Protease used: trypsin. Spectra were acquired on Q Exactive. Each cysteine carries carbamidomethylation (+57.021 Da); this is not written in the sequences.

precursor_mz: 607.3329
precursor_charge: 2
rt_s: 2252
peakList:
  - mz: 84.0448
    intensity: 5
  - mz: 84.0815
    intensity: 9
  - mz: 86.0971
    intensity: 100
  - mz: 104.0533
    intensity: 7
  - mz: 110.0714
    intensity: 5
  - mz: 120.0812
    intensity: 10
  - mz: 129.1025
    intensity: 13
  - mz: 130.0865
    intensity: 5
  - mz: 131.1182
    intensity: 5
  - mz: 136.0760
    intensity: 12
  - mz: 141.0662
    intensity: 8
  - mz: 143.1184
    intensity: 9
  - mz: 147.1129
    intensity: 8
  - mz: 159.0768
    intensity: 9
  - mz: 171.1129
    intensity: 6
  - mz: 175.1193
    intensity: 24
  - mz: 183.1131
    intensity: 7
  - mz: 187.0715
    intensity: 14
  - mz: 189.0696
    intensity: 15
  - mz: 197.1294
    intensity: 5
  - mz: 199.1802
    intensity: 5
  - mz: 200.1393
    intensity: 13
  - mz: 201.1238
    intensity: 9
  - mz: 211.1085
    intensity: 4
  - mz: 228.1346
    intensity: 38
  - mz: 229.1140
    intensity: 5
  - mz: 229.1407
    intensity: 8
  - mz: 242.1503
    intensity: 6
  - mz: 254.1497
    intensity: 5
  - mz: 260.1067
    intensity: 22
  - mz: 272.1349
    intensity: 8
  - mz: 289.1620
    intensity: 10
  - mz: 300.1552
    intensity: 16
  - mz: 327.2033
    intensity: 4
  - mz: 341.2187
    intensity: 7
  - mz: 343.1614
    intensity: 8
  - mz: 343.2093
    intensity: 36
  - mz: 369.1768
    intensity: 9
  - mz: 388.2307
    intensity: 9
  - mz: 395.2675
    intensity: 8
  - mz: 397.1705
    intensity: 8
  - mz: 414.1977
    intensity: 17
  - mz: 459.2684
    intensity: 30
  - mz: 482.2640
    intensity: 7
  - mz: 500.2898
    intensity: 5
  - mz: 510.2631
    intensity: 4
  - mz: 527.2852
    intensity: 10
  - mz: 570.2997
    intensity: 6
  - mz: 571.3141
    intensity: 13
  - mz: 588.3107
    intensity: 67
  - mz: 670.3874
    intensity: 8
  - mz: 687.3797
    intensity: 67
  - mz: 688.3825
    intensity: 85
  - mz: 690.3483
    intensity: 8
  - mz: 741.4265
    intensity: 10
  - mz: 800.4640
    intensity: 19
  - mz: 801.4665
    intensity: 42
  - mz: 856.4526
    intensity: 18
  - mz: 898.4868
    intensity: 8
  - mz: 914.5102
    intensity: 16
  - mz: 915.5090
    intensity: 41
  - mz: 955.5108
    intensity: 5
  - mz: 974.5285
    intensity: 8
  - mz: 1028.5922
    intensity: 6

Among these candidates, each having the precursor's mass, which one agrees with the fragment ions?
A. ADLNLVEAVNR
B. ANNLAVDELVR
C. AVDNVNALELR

ADLNLVEAVNR, option A.

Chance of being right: 99%
Explained peaks:
84.0448,Imm-E-H2O
86.0971,Imm-L/I
143.1184,internal AV-CO
159.0768,a2
171.1129,internal AV
175.1193,y1
187.0715,b2
200.1393,internal LN-CO
228.1346,internal LN
229.1407,internal LN M+1
272.1349,y2-NH3
289.1620,y2
300.1552,b3
327.2033,internal NLV
341.2187,internal LNL
343.1614,internal DLN
388.2307,y3
397.1705,b4-NH3
414.1977,b4
459.2684,y4
527.2852,b5
570.2997,y5-H2O
588.3107,y5
687.3797,y6
800.4640,y7
914.5102,y8